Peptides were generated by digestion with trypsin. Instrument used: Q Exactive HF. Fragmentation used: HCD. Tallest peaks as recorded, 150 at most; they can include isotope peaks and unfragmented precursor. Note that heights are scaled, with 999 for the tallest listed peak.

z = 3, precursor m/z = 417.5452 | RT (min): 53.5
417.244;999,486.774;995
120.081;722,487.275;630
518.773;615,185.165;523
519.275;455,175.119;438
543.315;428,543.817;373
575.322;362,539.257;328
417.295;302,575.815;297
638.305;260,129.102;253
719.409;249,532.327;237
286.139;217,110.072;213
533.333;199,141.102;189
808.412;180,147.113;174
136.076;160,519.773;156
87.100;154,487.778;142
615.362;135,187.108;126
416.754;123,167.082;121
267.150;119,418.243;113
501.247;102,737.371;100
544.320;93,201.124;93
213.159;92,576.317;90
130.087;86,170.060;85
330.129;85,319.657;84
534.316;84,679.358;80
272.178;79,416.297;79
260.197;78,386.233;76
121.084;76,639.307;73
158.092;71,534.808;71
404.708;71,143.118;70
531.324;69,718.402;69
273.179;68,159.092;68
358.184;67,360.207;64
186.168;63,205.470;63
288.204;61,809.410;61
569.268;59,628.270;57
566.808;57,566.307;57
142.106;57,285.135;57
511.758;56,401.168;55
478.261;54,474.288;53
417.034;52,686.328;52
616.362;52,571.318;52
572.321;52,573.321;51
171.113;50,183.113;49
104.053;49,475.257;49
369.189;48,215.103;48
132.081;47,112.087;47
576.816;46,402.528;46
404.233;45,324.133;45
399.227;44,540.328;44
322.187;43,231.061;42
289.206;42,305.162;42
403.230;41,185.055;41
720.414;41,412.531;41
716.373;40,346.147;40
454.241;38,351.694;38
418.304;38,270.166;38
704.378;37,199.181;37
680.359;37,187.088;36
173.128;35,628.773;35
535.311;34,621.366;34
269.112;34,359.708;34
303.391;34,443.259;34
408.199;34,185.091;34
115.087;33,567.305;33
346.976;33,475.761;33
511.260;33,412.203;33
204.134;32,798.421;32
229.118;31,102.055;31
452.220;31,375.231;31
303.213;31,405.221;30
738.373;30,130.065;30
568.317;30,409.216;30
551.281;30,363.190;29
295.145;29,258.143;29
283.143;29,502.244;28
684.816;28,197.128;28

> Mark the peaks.
110.072 [imm(H)] | 112.087 [imm(R-NH3)] | 136.076 [imm(Y)] | 158.092 [y1-NH3] | 175.119 [y1] | 201.124 [a2] | 229.118 [b2] | 319.657 [y4++] | 369.189 [y5++] | 404.708 [y6++] | 454.241 [y7++] | 501.247 [y3] | 511.758 [y8++] | 569.268 [y9++] | 638.305 [y4] | 639.307 [y4 isotope] | 737.371 [y5] | 738.373 [y5 isotope] | 808.412 [y6] | 809.410 [y6 isotope]

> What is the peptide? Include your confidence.
LDDVAVHYYR, secure